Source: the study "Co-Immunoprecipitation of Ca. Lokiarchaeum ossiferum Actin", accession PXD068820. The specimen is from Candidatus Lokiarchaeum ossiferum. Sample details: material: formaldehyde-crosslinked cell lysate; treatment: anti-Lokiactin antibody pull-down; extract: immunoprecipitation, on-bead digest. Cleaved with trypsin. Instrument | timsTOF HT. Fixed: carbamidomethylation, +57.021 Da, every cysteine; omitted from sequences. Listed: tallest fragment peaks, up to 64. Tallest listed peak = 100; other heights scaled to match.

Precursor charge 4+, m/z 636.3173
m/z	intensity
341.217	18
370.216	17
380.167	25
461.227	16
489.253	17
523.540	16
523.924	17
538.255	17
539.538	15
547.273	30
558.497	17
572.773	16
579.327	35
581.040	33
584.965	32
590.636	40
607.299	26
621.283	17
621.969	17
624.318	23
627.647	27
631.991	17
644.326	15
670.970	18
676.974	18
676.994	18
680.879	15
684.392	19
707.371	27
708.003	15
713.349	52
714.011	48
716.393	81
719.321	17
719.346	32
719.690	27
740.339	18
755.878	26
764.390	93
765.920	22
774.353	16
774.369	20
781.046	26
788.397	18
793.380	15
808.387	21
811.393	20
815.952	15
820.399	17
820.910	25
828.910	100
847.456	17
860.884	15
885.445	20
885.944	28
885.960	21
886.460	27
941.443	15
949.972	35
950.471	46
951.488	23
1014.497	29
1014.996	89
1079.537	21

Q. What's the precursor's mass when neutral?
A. Evaluating 4 × (m/z − 1.00728) gives 2541.240 Da.

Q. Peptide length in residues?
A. It contains 21 residues.

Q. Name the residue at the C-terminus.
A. K, that is, lysine.

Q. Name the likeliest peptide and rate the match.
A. {"VSSLQEELENNQHILNDFREK": 0.99}

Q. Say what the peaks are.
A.
- 579.327: y4+
- 808.387: y6+
- 707.371: y11++
- 764.390: y12++
- 828.910: y13++
- 885.445: y14++
- 590.636: y14+++
- 949.972: y15++
- 1014.497: y16++
- 719.346: y17+++
- 644.326: b6+
- 886.460: b8+
- 811.393: b14++
- 755.878: y12-NH3++
- 820.399: y13-NH3++
- 941.443: y15-NH3++
- 341.217: internal ILN
- 380.167: internal NQH
- 885.944: y14++ iso1
- 950.471: y15++ iso1